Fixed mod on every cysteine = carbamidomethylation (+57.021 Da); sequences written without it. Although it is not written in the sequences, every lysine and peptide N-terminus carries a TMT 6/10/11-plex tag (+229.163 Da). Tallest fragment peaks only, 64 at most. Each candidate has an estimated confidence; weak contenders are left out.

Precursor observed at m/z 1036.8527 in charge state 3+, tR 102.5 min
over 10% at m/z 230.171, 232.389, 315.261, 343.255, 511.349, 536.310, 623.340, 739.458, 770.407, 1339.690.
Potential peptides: {"LPAVEVQEEDPGNSLSMAELFSCK": 0.90}
Chemical formula: C129[13C]8H220N30[15N]2O45S2
Theoretical neutral mass: 3107.5561 Da
Mass error: -6.4 ppm
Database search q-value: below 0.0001
Neutral mass: 3107.536 Da
Fragment ions:
ion	m/z
y2	536.310
y3	623.340
y4	770.407
b1	343.255
b3	511.349
b5	739.458
b10	1339.690
a1	315.261
tag ion	230.171

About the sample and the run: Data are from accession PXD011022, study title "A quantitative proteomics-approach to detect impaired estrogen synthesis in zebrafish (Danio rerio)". Derived from Danio rerio. The sample: material: testis; time: 21 days exposure. The proteins underwent trypsin digestion. Analysis was carried out on Q Exactive.